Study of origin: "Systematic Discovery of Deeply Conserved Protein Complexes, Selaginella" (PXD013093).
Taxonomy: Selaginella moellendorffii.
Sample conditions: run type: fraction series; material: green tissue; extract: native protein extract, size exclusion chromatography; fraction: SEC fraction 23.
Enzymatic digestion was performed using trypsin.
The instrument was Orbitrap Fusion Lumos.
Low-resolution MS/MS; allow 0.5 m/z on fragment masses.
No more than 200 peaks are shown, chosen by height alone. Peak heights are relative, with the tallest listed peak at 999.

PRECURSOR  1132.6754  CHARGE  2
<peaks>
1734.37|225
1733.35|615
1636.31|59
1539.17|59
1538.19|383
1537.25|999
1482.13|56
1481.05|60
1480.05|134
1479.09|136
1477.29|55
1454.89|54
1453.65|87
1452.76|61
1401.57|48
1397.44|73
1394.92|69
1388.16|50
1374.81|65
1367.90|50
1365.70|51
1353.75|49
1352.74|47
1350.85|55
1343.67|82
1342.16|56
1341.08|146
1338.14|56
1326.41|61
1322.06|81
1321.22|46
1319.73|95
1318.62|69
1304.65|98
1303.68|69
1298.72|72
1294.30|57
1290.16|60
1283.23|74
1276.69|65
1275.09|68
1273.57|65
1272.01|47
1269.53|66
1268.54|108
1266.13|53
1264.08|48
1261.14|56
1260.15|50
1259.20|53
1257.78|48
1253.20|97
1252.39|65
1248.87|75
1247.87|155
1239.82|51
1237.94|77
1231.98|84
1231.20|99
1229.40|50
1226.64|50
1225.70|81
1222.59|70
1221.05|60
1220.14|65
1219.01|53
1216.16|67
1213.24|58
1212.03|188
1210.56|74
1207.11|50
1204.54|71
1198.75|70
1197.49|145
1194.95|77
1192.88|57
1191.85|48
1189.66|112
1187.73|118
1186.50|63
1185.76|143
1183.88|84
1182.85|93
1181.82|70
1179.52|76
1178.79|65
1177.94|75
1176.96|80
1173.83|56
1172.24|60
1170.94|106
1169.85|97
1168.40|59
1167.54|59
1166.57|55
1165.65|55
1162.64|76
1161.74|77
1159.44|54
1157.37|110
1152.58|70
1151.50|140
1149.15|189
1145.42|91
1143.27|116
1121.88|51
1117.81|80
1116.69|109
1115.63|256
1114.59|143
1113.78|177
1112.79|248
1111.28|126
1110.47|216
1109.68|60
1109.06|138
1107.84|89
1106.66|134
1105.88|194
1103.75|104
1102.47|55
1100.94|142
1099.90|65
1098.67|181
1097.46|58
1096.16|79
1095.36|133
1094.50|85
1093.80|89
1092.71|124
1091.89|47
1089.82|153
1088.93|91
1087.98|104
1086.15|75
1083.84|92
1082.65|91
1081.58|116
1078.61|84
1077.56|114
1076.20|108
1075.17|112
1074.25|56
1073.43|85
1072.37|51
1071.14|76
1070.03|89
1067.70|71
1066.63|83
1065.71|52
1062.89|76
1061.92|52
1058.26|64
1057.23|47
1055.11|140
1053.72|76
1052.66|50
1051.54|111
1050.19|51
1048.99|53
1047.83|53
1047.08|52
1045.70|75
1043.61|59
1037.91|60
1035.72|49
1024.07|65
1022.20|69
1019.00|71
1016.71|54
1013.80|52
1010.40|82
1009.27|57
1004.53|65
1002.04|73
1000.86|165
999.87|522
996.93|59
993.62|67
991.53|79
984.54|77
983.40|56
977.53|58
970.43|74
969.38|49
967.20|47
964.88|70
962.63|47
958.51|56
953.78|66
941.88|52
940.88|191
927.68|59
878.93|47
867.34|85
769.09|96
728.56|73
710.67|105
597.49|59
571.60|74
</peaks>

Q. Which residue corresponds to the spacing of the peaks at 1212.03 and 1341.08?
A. The distance between the peaks is 129.05, which fits the residue mass of glutamate (E), 129.04.

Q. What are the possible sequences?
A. LGLTFPVPVEVLPFAISPVLR
Posterior probability: 99%

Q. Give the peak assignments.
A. 1537.25 -> y14, 1733.35 -> y16, 999.87 -> y9, 1538.19 -> y14 iso1, 1112.79 -> y10, 1734.37 -> y16 iso1, 940.88 -> y17 2+, 1212.03 -> y11, 1113.78 -> y10 iso1, 1000.86 -> y9 iso1, 1341.08 -> y12, 710.67 -> b7-H2O, 867.34 -> y16 2+, 571.60 -> y5, 1636.31 -> y15, 1342.16 -> y12 iso1, 1266.13 -> b12

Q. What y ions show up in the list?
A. y5, y9, y10, y11, y12, y14, y15, y16 and y17.

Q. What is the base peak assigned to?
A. m/z 1537.25 = y14; the last 14 residues (PVEVLPFAISPVLR), charge 1+.

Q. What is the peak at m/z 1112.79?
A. The peak at m/z 1112.79 is y10: the last 10 residues (LPFAISPVLR), charge 1+.